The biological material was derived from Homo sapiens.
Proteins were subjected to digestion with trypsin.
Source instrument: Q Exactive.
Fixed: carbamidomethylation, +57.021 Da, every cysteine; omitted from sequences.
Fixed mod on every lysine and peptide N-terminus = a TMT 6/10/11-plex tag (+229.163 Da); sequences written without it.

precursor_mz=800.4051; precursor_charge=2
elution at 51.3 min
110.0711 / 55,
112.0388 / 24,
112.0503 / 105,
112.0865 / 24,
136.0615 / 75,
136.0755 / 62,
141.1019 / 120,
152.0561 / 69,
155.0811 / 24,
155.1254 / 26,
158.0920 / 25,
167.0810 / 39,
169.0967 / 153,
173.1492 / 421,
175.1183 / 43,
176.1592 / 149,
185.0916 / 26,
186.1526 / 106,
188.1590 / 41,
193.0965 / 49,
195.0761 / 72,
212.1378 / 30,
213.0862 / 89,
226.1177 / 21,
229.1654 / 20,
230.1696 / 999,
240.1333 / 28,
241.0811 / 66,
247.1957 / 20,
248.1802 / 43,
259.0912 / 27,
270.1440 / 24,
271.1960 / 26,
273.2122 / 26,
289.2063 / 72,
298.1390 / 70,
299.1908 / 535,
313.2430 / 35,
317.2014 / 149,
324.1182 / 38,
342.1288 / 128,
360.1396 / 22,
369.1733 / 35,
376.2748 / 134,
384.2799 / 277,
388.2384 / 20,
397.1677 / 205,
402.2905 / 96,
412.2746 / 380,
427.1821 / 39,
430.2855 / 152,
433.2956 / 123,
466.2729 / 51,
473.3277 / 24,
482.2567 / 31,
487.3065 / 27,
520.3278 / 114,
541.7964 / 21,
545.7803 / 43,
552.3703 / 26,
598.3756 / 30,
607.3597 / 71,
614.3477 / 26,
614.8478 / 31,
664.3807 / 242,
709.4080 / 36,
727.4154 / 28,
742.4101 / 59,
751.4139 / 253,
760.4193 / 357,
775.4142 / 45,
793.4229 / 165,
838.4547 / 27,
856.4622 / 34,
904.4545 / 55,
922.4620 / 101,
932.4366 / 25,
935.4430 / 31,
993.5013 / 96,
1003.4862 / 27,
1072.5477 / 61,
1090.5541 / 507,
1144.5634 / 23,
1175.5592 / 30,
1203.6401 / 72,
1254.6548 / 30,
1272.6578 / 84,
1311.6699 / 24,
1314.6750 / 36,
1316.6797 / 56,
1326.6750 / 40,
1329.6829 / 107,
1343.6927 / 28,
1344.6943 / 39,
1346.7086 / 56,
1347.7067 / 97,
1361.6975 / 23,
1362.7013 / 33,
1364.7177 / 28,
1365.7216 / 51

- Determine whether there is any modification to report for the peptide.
  Yes (phosphorylation on S1).

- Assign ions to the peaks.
  230.1696 is intact tag; 1090.5541 is y9; 412.2746 is b2-H3PO4; 751.4139 is precursor-H3PO4++; 664.3807 is y5; 397.1677 is b1; 793.4229 is y6; 376.2748 is y1; 433.2956 is y2; 520.3278 is y3; 922.4620 is y7; 993.5013 is y8; 1203.6401 is y10; 607.3597 is y4; 298.1390 is internal-PAE; 1072.5477 is y9-H2O; 904.4545 is y7-H2O; 775.4142 is y6-H2O; 545.7803 is y9++; 427.1821 is internal-PAEE; 709.4080 is b5-H3PO4; 369.1733 is a1; 482.2567 is a2; 838.4547 is b6-H3PO4

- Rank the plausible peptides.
  S[+79.9663]LPAEEGSSGK
How sure: 99%

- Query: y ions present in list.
  y1, y2, y3, y4, y5, y6, y7, y8, y9 and y10.

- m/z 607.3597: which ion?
  m/z 607.3597 is y4: the last 4 residues (SSGK), charge 1+.

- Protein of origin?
  G patch domain-containing protein 8 (GPATCH8, Q9UKJ3), residues 758 to 768.